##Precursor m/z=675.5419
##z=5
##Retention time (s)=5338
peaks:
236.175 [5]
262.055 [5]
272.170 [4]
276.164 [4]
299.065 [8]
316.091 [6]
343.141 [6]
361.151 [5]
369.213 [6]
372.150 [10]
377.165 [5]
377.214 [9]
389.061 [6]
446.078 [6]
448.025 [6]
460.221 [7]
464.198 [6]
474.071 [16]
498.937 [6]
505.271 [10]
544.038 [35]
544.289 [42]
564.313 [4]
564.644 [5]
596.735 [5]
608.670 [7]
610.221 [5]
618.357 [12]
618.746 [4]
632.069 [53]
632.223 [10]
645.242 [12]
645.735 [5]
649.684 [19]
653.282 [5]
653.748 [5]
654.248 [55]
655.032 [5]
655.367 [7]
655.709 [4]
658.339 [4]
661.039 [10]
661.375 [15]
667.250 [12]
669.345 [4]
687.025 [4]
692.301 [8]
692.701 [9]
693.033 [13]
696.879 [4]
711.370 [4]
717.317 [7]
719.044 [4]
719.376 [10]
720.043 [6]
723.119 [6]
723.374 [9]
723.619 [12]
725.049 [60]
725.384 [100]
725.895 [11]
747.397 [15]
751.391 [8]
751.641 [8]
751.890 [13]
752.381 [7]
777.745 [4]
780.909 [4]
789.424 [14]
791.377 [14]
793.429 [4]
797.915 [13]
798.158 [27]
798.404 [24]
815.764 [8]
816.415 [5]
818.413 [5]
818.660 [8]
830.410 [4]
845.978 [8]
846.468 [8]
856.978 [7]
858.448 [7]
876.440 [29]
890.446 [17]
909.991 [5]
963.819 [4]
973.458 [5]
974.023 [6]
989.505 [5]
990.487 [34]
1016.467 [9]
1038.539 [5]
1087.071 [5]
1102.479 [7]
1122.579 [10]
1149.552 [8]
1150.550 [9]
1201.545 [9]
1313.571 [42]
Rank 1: NAGEIGEMKDGVPEGAQLQGPVHRNPTYRPR
Est. probability: 0.90
Competing matches: none found
Elemental formula: C143H229N47O46S
Theoretical neutral mass: 3372.6746 Da
Matched intensity: 26%
Bond coverage: 12 of 30
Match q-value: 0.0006
Fragment ions: 272.17 y_2+, 372.15 b_4+, 564.31 y_14+++, 564.64 y_14+++ M+1, 649.68 y_17+++, 653.28 b_7-H2O+, 692.70 y_18+++, 693.03 y_18+++ M+1, 696.88 y_11++, 725.05 y_19+++, 725.38 y_12++, 780.91 y_13-NH3++, 789.42 y_6+, 909.99 y_15++, 963.82 y_26+++, 974.02 y_17++, 1038.54 y_18++, 1087.07 y_19++, 1102.48 b_11+, 1149.55 b_23-NH3++, 1201.55 b_12+

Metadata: The study's record names Homo sapiens and Mus musculus. The protease used was trypsin. These spectra were measured on Q Exactive.